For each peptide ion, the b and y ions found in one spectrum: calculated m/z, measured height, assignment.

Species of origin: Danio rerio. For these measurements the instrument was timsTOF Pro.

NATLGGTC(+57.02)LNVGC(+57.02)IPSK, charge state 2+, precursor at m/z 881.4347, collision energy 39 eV
287.135=41 (b3);
331.198=49 (y3);
400.219=46 (b4);
444.282=90 (y4);
514.262=100 (b6);
604.312=19 (y5);
615.310=31 (b7);
661.334=17 (y6);
760.402=42 (y7);
874.445=71 (y8);
987.529=15 (y9);
1147.560=15 (y10);
1305.629=17 (y12);
1318.588=56 (b13);
1362.650=63 (y13);
1431.672=47 (b14);
1475.734=15 (y14)

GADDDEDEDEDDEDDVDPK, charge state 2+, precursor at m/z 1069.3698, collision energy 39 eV
244.166=100 (y2);
359.120=12 (b4);
359.193=71 (y3);
458.261=21 (y4);
474.147=41 (b5);
573.288=4 (y5);
603.189=36 (b6);
688.315=4 (y6);
718.216=18 (b7);
817.357=9 (y7);
847.259=26 (b8);
932.384=9 (y8);
962.286=19 (b9);
1047.411=19 (y9);
1091.328=8 (b10);
1176.454=4 (y10);
1206.355=8 (b11);
1291.481=8 (y11);
1321.382=12 (b12);
1535.550=4 (y13);
1664.593=4 (y14);
1680.479=16 (b15)

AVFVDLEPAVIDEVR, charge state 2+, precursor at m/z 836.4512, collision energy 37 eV
318.181=58 (b3);
403.230=34 (y3);
417.250=39 (b4);
518.257=36 (y4);
532.277=33 (b5);
631.341=27 (y5);
645.361=37 (b6);
730.409=8 (y6);
774.403=52 (b7);
801.446=33 (y7);
871.456=28 (b8);
898.499=100 (y8);
942.493=20 (b9);
1027.542=46 (y9);
1041.562=34 (b10);
1140.626=18 (y10);
1255.653=19 (y11);
1354.721=30 (y12)

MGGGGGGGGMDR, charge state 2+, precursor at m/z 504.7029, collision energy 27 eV
246.091=18 (b3);
290.146=19 (y2);
303.112=17 (b4);
360.134=23 (b5);
421.186=14 (y3);
474.177=12 (b7);
478.208=25 (y4);
531.198=7 (b8);
535.229=39 (y5);
592.251=45 (y6);
649.272=75 (y7);
706.294=52 (y8);
763.315=55 (y9);
820.337=47 (y10);
877.358=100 (y11)

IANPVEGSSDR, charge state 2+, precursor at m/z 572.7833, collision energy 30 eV
290.146=38 (y2);
299.171=100 (b3);
377.178=30 (y3);
396.224=46 (b4);
464.210=32 (y4);
495.293=10 (b5);
521.231=53 (y5);
650.274=68 (y6);
681.357=22 (b7);
749.342=58 (y7);
846.395=9 (y8);
960.438=10 (y9);
970.448=10 (b10);
1031.475=30 (y10)

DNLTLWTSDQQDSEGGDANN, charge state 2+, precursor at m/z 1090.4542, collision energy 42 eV
230.077=19 (b2);
247.104=19 (y2);
318.141=25 (y3);
343.161=19 (b3);
433.168=22 (y4);
444.209=36 (b4);
490.189=61 (y5);
547.211=100 (y6);
557.293=83 (b5);
676.253=19 (y7);
743.372=71 (b6);
763.285=32 (y8);
844.420=74 (b7);
878.312=28 (y9);
931.452=25 (b8);
1006.371=8 (y10);
1046.479=8 (b9);
1134.429=8 (y11);
1174.537=8 (b10);
1249.456=8 (y12);
1302.596=8 (b11);
1336.488=48 (y13);
1417.623=19 (b12);
1437.536=19 (y14);
1623.615=21 (y15)

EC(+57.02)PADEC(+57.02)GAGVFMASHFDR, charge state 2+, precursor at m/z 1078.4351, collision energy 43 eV
437.214=12 (y3);
573.197=36 (b5);
574.273=61 (y4);
661.305=65 (y5);
702.240=75 (b6);
732.342=31 (y6);
862.271=36 (b7);
863.383=43 (y7);
919.292=52 (b8);
990.329=33 (b9);
1010.451=15 (y8);
1047.351=44 (b10);
1146.419=28 (b11);
1166.541=27 (y10);
1237.578=100 (y11);
1454.630=27 (y13)

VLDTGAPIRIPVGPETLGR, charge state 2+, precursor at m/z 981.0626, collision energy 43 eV
213.160=92 (b2);
328.187=67 (b3);
345.224=42 (y3);
429.234=85 (b4);
446.272=69 (y4);
486.256=71 (b5);
557.293=19 (b6);
654.346=100 (b7);
672.367=100 (y6);
729.389=98 (y7);
828.457=40 (y8);
923.531=50 (b9);
925.510=73 (y9);
1038.594=96 (y10)

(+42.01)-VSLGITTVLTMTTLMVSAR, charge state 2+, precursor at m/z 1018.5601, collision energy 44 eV
342.202=9 (b3);
399.224=70 (b4);
676.381=13 (y6);
813.472=100 (b8);
926.556=30 (b9);
1110.565=12 (y10);
1223.649=13 (y11);
1637.896=2 (y15)

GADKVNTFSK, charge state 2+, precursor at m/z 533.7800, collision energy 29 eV
244.093=75 (b3);
372.188=16 (b4);
471.256=100 (b5);
482.261=16 (y4);
596.304=49 (y5);
686.347=43 (b7);
695.372=31 (y6);
823.467=99 (y7);
833.415=50 (b8);
938.494=16 (y8)

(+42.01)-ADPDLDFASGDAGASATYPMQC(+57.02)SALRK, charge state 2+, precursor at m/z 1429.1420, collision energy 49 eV
441.162=52 (b4);
554.246=13 (b5);
574.367=100 (y5);
669.273=85 (b6);
734.398=65 (y6);
816.341=48 (b7);
887.378=15 (b8);
1090.550=47 (y9);
1146.459=33 (b11);
1217.496=32 (b12);
1425.698=46 (y12);
1432.586=31 (b15)

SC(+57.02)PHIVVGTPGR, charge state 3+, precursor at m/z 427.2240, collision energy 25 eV
241.594=51 (b4++);
244.135=7 (y5++);
248.070=36 (b2);
298.136=26 (b5++);
329.193=39 (y3);
345.123=13 (b3);
347.671=34 (b6++);
397.205=30 (b7++);
430.241=27 (y4);
468.275=55 (y9++);
482.182=100 (b4);
487.262=79 (y5);
516.801=26 (y10++);
586.331=53 (y6);
595.266=37 (b5);
685.399=35 (y7);
694.334=29 (b6);
798.483=48 (y8);
850.424=12 (b8);
935.542=6 (y9);
951.472=6 (b9)